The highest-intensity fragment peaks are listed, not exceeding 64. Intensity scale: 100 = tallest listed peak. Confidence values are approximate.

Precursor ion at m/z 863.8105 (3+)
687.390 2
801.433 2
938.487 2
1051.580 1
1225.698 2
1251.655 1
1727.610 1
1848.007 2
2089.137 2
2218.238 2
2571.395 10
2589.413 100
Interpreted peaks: 687.390 y6; 801.433 y7; 938.487 y8; 1051.580 y9; 1225.698 b10; 1251.655 y11; 1848.007 y16; 2089.137 y18; 2218.238 y19; 2589.413 parent
Candidates:
1. EIEELKQELILAEIHNGVEQVR | 90%
Calculated monoisotopic mass: 2588.3810 Da; Mass error: +11.1 ppm; Share of listed intensity explained: 92%; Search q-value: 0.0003; Protein: Aminoacyl tRNA synthase complex-interacting multifunctional protein 1 (Aimp1, P31230); Protein positions: 58-79; Organism: Mus musculus

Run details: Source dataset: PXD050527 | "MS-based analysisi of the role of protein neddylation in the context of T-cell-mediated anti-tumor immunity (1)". The sample was obtained from Mus musculus. Sample details: extract: SDS-PAGE lane, in-gel tryptic digest. The proteins were cleaved with trypsin. Instrument of acquisition: timsTOF Pro.